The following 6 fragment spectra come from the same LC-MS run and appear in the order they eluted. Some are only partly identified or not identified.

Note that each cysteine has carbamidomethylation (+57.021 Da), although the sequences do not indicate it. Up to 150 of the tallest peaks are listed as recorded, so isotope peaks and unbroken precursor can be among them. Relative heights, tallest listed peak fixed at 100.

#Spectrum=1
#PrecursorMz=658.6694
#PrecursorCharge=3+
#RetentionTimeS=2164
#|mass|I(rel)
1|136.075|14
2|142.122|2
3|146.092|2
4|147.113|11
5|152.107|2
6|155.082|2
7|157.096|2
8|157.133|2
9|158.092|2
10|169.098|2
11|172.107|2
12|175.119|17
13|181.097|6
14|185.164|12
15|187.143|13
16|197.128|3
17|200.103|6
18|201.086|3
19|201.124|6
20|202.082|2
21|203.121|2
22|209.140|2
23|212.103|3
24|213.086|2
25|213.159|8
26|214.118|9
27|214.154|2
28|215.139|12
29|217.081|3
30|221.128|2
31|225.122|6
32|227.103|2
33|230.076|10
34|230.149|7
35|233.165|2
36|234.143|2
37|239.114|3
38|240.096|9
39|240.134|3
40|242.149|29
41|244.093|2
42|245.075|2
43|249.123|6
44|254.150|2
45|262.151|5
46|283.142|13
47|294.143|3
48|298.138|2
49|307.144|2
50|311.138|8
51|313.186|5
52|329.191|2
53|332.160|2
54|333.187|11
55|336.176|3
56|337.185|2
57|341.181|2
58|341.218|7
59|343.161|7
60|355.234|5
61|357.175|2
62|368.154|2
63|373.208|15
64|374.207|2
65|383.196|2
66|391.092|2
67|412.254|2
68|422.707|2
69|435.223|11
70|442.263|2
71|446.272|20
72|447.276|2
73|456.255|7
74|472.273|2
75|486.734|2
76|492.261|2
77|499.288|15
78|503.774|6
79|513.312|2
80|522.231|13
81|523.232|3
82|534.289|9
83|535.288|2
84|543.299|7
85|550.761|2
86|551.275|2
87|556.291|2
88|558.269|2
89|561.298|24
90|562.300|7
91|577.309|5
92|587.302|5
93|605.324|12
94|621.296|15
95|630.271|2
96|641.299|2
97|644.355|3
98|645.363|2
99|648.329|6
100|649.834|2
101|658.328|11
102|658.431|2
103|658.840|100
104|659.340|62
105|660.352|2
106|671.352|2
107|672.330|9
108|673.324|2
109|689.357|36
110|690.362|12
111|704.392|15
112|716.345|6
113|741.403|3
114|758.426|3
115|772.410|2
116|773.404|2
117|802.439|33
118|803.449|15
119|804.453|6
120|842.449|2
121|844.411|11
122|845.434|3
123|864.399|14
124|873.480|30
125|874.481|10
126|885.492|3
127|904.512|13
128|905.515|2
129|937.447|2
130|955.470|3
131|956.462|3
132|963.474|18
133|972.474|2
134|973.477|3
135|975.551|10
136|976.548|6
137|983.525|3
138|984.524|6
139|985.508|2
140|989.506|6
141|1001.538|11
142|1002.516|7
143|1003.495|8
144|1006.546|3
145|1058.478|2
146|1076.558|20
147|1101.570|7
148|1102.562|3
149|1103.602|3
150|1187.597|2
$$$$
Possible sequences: {"LTKEDEQQQALQDIASR with an M+1 precursor": 0.90}
Modified residues: none | Chemical formula: C81H137N25O32 | Theoretical neutral mass: 1971.9861 Da | Species: Homo sapiens | Residues whose order the peaks leave open: L1-T2, K3-E4
Explained peaks: y6 689.36, y7 802.44, y8 873.48, y5 561.30, y4 446.27, y1 175.12, y7 iso1 803.45, a2 187.14, b2 215.14, y6 iso1 690.36, y9 1001.54, y3 333.19, b7 844.41, y8 iso1 874.48, y6-NH3 672.33, y5 iso1 562.30, b6 716.35, y9-H2O iso1 984.52, y7 iso2 804.45, b5 587.30, internal-QAL 313.19, y2 262.15, b2-H2O 197.13, y6-H2O(2+) 336.18, y9-H2O 983.53, b8(2+) 486.73, y1-NH3 158.09, b7(2+) 422.71, y4 iso1 447.28, y9-H2O(2+) 492.26, y6-H2O 671.35, b9(2+) 550.76, y10-H2O(2+) 556.29, b4 472.27, internal-LQD 357.18

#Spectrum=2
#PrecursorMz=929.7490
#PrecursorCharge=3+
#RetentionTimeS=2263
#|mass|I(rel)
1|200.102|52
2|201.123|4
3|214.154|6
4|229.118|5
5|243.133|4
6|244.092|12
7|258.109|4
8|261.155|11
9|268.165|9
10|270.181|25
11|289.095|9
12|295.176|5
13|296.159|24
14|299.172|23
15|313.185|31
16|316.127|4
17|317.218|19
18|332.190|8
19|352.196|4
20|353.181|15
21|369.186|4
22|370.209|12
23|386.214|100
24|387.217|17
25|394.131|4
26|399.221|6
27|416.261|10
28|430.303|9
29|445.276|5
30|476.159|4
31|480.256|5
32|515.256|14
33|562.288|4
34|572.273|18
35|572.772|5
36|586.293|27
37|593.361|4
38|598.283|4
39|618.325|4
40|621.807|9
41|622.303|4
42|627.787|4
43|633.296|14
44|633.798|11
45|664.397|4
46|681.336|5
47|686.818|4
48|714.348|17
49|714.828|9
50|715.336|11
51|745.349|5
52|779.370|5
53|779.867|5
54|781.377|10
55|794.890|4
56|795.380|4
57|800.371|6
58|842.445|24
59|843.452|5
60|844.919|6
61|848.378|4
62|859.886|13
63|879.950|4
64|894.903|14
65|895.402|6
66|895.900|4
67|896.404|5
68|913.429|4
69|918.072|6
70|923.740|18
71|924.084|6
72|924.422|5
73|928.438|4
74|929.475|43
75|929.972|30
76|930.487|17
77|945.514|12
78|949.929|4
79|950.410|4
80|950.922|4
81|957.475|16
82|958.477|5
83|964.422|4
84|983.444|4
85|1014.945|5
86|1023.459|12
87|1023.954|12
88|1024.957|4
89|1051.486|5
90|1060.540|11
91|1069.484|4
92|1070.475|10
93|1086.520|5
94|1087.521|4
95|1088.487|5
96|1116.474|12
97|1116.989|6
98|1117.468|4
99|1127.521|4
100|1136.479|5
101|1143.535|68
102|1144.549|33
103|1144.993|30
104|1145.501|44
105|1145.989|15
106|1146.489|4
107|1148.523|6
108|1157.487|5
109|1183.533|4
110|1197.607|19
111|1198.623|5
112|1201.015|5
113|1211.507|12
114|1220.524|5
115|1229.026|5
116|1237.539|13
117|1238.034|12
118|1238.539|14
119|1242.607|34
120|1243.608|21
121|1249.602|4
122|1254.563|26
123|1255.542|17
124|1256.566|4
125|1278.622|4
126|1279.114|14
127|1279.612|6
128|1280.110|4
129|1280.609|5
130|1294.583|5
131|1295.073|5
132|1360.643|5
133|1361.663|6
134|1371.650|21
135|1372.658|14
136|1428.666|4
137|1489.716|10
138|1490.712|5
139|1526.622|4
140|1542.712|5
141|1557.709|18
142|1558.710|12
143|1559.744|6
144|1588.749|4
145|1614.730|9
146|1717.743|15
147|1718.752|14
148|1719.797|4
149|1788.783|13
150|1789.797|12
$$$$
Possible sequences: {"QALGQGGEEQACWEVGEDKQAEPGGR with an M+1 precursor": 0.90}
Modified residues: only the fixed ones | Chemical formula: C114H176N36O44S | Theoretical neutral mass: 2785.2362 Da | Species: Homo sapiens | Residues whose order the peaks leave open: Q1-A2, G7-E8, E9-Q10, P23-R26
Explained peaks: y4 386.21, y11 1143.54, b2 200.10, y21(2+) iso1 1145.50, y12 1242.61, b3 313.19, y21(2+) 1144.99, y6 586.29, y8 842.45, b3-NH3 296.16, internal-LGQ 299.17, y13 1371.65, y12 iso1 1243.61, y14 1557.71, y11(2+) 572.27, precursor-NH3(3+) 923.74, y7 714.35, y4 iso1 387.22, y9 957.48, y15 1717.74, b4-NH3 353.18, y5 515.26, y16(2+) 894.90, y13 iso1 1372.66, y23(2+) iso2 1238.54, y15 iso1 1718.75, y23(2+) 1237.54, y16 1788.78, b4 370.21, y23(2+) iso1 1238.03, y16 iso1 1789.80, y18(2+) iso1 1023.95, internal-GGE 244.09, y14 iso1 1558.71, y20(2+) 1116.47, b12-H2O 1211.51, y18(2+) 1023.46, y12(2+) 621.81, y16(2+) iso1 895.40, b11-H2O 1051.49, y8 iso1 843.45, y11(2+) iso1 572.77, y14(2+) 779.37, b21(2+) 1136.48, b22(2+) 1201.02, y16(2+) iso3 896.40, y9 iso1 958.48, y23-NH3(2+) 1229.03, b3-H2O 295.18, internal-EV 229.12, y14(2+) iso1 779.87, y18-NH3(2+) 1014.95, b5-H2O 480.26, y10 1086.52, y4-NH3 369.19, b11 1069.48, y16(2+) iso2 895.90, internal-CWE 476.16, b4-H2O 352.20, y17-H2O(2+) 949.93, b14-H2O 1526.62, y12(2+) iso1 622.30, internal-EQ 258.11, internal-EV-CO 201.12, internal-WE 316.13, y10 iso1 1087.52, y17-NH3(2+) 950.41

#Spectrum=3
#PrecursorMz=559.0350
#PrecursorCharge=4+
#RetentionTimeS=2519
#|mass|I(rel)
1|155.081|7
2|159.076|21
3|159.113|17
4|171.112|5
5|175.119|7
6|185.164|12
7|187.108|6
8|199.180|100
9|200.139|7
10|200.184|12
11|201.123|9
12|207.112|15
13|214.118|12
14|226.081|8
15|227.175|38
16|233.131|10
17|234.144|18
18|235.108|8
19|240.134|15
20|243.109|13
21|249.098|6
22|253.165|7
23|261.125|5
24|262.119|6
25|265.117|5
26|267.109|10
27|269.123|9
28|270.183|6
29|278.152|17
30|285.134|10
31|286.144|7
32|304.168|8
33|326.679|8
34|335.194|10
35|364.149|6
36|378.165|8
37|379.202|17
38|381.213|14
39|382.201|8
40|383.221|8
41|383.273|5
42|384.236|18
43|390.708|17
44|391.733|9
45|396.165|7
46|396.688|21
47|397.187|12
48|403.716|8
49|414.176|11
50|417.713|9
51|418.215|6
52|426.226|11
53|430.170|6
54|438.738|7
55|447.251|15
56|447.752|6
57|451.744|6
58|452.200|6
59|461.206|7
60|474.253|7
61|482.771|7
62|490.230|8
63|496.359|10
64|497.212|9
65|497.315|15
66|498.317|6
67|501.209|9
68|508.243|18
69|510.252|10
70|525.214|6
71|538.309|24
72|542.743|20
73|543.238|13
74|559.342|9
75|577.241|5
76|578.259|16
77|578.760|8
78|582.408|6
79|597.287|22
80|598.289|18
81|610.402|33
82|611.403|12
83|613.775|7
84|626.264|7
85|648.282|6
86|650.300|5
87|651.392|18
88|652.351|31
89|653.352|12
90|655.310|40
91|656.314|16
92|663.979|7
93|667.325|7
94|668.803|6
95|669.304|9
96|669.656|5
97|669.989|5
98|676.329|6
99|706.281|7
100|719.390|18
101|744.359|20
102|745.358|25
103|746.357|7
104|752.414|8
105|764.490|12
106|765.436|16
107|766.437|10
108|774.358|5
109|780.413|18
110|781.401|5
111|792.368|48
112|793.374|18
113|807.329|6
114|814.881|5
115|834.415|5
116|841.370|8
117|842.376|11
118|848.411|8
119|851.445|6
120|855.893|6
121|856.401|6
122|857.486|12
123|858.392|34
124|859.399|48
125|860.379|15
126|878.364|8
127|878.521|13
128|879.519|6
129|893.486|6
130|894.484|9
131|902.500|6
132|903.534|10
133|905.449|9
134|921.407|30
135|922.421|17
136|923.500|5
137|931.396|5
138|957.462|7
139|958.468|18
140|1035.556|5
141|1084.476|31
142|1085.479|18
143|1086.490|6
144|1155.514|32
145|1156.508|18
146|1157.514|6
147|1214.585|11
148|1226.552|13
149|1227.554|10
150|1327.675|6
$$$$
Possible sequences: {"ILLRNPGNQAAYEHFETMK with an M+1 precursor": 0.90}
Modified residues: none | Chemical formula: C99H154N28O29S | Theoretical neutral mass: 2231.1157 Da | Species: Homo sapiens | Residues whose order the peaks leave open: L3-R4, P6-N8, M18-K19
Explained peaks: a2 199.18, y6 792.37, y5 655.31, b2 227.18, b5 610.40, y9 1155.51, y8 1084.48, y7 921.41, y6(2+) 396.69, y8(2+) 542.74, y6 iso1 793.37, y9 iso1 1156.51, b14-H2O(2+) 780.41, y8 iso1 1085.48, y4 508.24, internal-LRN 384.24, y3 379.20, y2 278.15, y5 iso1 656.31, y9(2+) 578.26, y15-NH3(2+) 860.38, internal-LLRN 497.32, y10 1226.55, b8 878.52, b5 iso1 611.40, y6(2+) iso1 397.19, a2 iso1 200.18, internal-EHF 414.18, y10 iso1 1227.55, b4 496.36, y11-H2O(2+) iso1 669.30, internal-NPG 269.12, internal-AYEH 501.21, y9(2+) iso1 578.76, internal-FET 378.17, y4-H2O 490.23, y10(2+) 613.78, y7(2+) 461.21, internal-EHF-H2O 396.17, y9 iso2 1157.51, internal-YEH 430.17, y8 iso2 1086.49, a5 582.41, internal-LLRN iso1 498.32, b8 iso1 879.52, internal-AYE 364.15, y11-H2O(2+) 668.80, y2-NH3 261.13, internal-LLR 383.27, internal-YEHF 577.24, y6-H2O 774.36

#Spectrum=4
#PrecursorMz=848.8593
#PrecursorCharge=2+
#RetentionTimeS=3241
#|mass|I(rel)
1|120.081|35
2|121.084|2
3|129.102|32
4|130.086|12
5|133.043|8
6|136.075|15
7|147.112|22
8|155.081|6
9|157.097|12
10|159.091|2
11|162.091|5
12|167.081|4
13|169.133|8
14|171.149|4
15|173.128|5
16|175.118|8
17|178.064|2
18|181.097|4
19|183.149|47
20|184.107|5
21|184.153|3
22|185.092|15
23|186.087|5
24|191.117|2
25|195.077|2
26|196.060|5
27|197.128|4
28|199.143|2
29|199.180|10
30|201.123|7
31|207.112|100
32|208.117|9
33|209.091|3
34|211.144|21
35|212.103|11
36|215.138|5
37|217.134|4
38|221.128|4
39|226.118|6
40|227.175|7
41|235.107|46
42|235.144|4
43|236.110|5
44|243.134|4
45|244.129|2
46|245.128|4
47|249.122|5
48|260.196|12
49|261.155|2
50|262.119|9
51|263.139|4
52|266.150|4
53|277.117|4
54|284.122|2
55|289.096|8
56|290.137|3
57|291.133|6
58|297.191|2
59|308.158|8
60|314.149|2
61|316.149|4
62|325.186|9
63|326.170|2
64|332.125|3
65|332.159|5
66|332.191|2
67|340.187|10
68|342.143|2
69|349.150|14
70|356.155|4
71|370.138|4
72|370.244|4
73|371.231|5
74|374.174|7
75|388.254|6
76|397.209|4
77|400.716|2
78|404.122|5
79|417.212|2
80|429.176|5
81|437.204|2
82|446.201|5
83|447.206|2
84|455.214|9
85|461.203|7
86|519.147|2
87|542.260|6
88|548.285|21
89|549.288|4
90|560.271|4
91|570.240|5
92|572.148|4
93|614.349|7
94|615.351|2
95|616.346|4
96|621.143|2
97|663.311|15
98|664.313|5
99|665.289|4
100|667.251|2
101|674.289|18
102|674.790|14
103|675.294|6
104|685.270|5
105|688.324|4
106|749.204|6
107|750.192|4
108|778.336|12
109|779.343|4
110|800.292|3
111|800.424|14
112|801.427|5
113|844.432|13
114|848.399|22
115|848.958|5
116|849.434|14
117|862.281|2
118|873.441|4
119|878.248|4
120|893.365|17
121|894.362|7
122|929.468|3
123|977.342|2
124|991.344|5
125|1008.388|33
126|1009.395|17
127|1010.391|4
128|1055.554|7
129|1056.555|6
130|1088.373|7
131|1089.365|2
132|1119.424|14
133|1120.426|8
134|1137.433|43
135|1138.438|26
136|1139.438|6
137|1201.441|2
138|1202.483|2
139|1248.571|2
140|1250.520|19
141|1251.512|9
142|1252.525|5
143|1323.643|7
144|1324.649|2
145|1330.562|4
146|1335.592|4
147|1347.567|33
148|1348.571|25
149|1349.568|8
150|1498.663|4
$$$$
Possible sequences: {"SFNPLEDDDDCQIK with an M+1 precursor": 0.90}
Modified residues: only the fixed ones | Chemical formula: C70H106N18O29S | Theoretical neutral mass: 1694.7094 Da | Species: Homo sapiens | Residues whose order the peaks leave open: S1-F2
Explained peaks: a2 207.11, internal-PL-CO 183.15, b2 235.11, y9 1137.43, imm(F) 120.08, y8 1008.39, y11 1347.57, y1-H2O 129.10, y9 iso1 1138.44, y11 iso1 1348.57, y1 147.11, internal-PL 211.14, y4 548.29, y10 1250.52, y11(2+) 674.29, y8 iso1 1009.40, y7 893.37, y5 663.31, y11(2+) iso1 674.79, b3 349.15, y9-H2O 1119.42, y6 778.34, y1-NH3 130.09, y2 260.20, internal-NP 212.10, internal-PLE 340.19, internal-FN 262.12, a2 iso1 208.12, internal-NPL 325.19, internal-PLED 455.21, y10 iso1 1251.51, internal-CQ 289.10, y9-H2O iso1 1120.43, imm(C(cam)) 133.04, y11 iso2 1349.57, y7 iso1 894.36, b5-NH3 542.26, y3 388.25, y9 iso2 1139.44, y11(2+) iso2 675.29, internal-LE-CO 215.14, b4 446.20, internal-DCQ 404.12, internal-PLEDD 570.24, internal-NP-CO 184.11, internal-PLEDDD 685.27, b2 iso1 236.11, y3-NH3 371.23, b4-NH3 429.18, y10 iso2 1252.53, y5 iso1 664.31, y4 iso1 549.29, y6 iso1 779.34, internal-LE 243.13, y11-H2O(2+) 665.29, y3-H2O 370.24, y8 iso2 1010.39, b6 688.32, internal-PL-CO iso1 184.15, b3-NH3 332.13, imm(F) iso1 121.08, b4 iso1 447.21, internal-DDCQ 519.15

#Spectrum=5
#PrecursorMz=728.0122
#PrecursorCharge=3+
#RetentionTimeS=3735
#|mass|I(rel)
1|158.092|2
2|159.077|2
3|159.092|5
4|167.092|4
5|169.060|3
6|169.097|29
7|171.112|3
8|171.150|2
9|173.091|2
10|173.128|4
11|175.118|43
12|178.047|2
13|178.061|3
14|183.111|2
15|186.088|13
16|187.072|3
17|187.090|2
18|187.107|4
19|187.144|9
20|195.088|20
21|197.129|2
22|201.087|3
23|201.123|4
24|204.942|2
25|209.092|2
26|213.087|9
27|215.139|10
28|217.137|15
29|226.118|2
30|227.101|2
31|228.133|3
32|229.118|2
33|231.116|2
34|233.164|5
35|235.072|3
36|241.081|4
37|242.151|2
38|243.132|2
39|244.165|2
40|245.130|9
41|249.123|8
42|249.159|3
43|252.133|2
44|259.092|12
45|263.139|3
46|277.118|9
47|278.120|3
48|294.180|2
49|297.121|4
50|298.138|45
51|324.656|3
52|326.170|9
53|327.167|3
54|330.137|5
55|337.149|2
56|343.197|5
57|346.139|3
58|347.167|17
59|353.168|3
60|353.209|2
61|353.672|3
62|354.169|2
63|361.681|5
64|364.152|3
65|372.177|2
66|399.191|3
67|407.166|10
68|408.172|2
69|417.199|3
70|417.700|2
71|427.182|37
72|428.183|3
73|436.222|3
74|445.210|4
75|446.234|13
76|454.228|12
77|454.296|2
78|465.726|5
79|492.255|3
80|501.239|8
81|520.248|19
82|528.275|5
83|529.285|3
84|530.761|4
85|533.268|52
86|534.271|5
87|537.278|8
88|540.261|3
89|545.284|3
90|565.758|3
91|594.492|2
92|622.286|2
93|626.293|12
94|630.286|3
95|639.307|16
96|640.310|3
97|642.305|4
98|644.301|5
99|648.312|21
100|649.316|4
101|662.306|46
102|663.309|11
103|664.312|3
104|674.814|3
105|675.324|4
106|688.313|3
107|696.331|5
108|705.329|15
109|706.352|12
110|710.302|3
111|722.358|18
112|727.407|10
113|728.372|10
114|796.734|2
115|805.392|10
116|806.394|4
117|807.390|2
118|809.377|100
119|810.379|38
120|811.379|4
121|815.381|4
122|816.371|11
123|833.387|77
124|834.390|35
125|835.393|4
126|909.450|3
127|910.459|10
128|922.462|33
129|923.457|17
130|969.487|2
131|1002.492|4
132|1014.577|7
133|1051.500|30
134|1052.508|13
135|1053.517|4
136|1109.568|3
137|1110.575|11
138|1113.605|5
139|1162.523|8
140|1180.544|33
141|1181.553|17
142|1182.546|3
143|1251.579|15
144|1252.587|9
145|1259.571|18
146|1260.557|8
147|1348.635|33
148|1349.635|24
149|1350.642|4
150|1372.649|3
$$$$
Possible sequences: {"GHPDLQGQPAEEIFESVGDR with an M+1 precursor": 0.90}
Modified residues: none | Chemical formula: C93H141N27O34 | Theoretical neutral mass: 2180.0134 Da | Species: Homo sapiens | Residues whose order the peaks leave open: G1-H2, P3-D4, G18-D19
Explained peaks: y7 809.38, b8 833.39, y5 533.27, y6 662.31, internal-PAE 298.14, y1 175.12, y7 iso1 810.38, internal-PAEE 427.18, b8 iso1 834.39, y10 1180.54, y12 1348.64, y8 922.46, y9 1051.50, internal-PA 169.10, y12 iso1 1349.64, b6 648.31, b2 195.09, b5 520.25, b12 1259.57, y3 347.17, y10 iso1 1181.55, internal-PDLQGQ 639.31, y11 1251.58, b7 705.33, y9 iso1 1052.51, y4 446.23, internal-QG 186.09, internal-PDLQ 454.23, y11(2+) 626.29, internal-EE 259.09, y6 iso1 663.31, b8-NH3 816.37, internal-EI-CO 215.14, a8 805.39, b4 407.17, internal-PDL 326.17, y11 iso1 1252.59, internal-FE 277.12, internal-PD 213.09, b10(2+) 501.24, internal-FE-CO 249.12, y10-H2O 1162.52, b9(2+) 465.73, y3-NH3 330.14, y5 iso1 534.27, y6-H2O 644.30, internal-SV 187.11, a2 167.09, b6 iso1 649.32, b8 iso2 835.39, internal-DL-CO 201.12, y9 iso2 1053.52, y7 iso2 811.38, y12 iso2 1350.64, a8 iso1 806.39, internal-EE-H2O 241.08, b8-H2O 815.38, y12(2+) 674.81, b7(2+) 353.17, a5 492.26, internal-PDLQGQ iso1 640.31, b13 1372.65, internal-PAEE iso1 428.18, internal-FES-H2O 346.14, y6 iso2 664.31, internal-FES 364.15, b7-NH3 688.31, b6(2+) 324.66, internal-AE 201.09, b12(2+) 630.29, internal-FE iso1 278.12, b7(2+) iso1 353.67, internal-PAEEI 540.26, b11(2+) 565.76, b8(2+) 417.20, b8(2+) iso1 417.70, internal-AE-CO 173.09, internal-EI 243.13, y1-NH3 158.09, a8 iso2 807.39, b4 iso1 408.17, internal-EEI 372.18, internal-LQ 242.15, internal-DL 229.12, internal-QG iso1 187.09, internal-QP 226.12

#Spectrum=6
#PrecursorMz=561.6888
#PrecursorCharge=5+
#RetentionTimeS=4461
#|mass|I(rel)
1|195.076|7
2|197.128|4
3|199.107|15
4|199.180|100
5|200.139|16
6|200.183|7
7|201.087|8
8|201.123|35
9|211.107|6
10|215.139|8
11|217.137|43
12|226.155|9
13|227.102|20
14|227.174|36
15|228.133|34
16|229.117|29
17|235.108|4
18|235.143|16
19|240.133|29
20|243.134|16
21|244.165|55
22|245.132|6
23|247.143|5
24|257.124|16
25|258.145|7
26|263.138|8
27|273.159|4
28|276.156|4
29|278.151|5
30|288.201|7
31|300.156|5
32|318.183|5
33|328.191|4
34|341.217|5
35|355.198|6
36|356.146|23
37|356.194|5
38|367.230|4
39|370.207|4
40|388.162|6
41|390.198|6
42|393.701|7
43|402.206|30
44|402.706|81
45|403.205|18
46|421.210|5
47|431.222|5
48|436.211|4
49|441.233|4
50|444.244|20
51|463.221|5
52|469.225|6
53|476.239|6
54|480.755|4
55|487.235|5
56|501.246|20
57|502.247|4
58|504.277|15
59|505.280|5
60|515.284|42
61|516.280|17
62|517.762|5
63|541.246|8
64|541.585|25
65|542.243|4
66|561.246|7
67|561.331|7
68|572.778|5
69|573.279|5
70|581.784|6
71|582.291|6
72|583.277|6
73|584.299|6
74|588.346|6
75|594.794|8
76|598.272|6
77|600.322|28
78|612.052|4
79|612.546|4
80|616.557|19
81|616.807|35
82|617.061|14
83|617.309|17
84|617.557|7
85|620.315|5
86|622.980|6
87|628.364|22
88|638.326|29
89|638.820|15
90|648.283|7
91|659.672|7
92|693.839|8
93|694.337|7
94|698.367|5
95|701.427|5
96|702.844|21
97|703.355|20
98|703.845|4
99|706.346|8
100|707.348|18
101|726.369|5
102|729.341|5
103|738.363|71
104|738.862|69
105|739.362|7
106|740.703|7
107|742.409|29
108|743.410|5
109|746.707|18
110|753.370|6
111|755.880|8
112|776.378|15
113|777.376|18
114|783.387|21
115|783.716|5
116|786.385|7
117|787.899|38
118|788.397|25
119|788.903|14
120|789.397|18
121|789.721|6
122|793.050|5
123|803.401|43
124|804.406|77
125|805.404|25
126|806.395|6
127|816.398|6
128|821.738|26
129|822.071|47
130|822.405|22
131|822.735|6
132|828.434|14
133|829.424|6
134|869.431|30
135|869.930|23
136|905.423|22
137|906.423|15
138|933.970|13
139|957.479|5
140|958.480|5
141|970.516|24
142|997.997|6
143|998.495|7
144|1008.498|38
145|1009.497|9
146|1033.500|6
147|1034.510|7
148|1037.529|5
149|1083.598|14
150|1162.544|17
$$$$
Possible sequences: {"ILNPEEIEKYVAEIEKEKEENEK with an M+1 precursor": 0.75, "ILN(deam)PEEIEKYVAEIEKEKEENEK": 0.15}
A deamidated peptide is hard to tell from a heavier isotope of the unmodified one.
Species: Homo sapiens
Explained peaks (best match): a2 199.18, y12(2+) 738.36, y12(2+) iso1 738.86, y20(3+) iso1 822.07, internal-EKEK 515.28, y13(2+) 787.90, b2 227.17, y14(2+) 869.43, y10(2+) 638.33, y20(3+) 821.74, y13(2+) iso1 788.40, internal-PEE 356.15, y14(2+) iso1 869.93, y20(3+) iso2 822.41, y7 905.42, y11(2+) 702.84, y17(3+) 703.36, y6 iso1 777.38, y9 1162.54, y6 776.38, y7 iso1 906.42, y13(2+) iso2 788.90, b13-H2O(2+) 755.88, y11-H2O(2+) 693.84, y2-H2O 258.15, y8 iso1 1034.51, y11-H2O(2+) iso1 694.34, y5 648.28, a2 iso1 200.18, y12(2+) iso2 739.36, y16(2+) iso1 998.50, y16(2+) 998.00, y3 390.20, y9(2+) iso1 582.29, internal-PEEIE 598.27, y9(2+) 581.78, internal-PEEI 469.23, y20(3+) iso3 822.74, y8 1033.50, y9-NH3(2+) 573.28, internal-VAE 300.16, y9-H2O(2+) 572.78, internal-YVAE 463.22, internal-PEEIEK 726.37, b3 341.22, internal-EKY 421.21, y2 276.16

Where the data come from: This one is from Homo sapiens. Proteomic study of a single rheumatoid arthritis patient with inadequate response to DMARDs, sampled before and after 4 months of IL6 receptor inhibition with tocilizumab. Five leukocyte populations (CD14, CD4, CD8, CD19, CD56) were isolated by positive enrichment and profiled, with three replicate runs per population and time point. The sample: clinical group: rheumatoid arthritis; material: CD8+ T cells; treatment: tocilizumab; time: 4 months; method: LC-MS/MS Q Exactive. Enzyme: trypsin. Fragmentation mode: HCD.